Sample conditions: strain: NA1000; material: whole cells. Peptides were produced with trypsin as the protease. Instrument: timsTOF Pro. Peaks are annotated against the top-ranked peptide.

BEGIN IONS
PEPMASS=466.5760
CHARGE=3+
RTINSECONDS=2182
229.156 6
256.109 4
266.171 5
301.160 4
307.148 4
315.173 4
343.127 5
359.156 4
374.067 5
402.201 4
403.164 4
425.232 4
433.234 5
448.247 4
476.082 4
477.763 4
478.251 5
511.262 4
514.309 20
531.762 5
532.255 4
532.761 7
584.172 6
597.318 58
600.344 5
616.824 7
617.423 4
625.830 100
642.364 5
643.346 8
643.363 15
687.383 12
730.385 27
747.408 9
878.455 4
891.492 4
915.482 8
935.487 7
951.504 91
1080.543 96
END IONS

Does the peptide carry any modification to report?
Modifications to report: none.

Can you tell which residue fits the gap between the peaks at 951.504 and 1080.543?
The residue mass of glutamate (E) is 129.043, which matches the gap of 129.039.

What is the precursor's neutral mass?
It is 1396.706 Da, since (m/z − 1.00728) × 3 gives that value.

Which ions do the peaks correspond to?
y4++ (266.17), y6 +SE (747.41), y8 +GF (951.50), y9 +E (1080.54), y10++ +L (597.32), y11++ +G (625.83), y4-NH3 (514.31), y5-H2O (642.36), y5-NH3 (643.35), y6-NH3 (730.39), y9-H2O++ (531.76), y9-NH3++ (532.26), y11-H2O++ (616.82)

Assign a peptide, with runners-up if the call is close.
FGLEGFSESLRR - 99%

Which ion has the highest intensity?
The peak at m/z 625.830 belongs to y11++, i.e. the last 11 residues (GLEGFSESLRR), charge 2+.

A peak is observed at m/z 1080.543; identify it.
At m/z 1080.543: y9, corresponding to the last 9 residues (EGFSESLRR), charge 1+.

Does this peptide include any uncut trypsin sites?
The count is 1, after R11.

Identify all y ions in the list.
y4, y6, y8, y9, y10 and y11.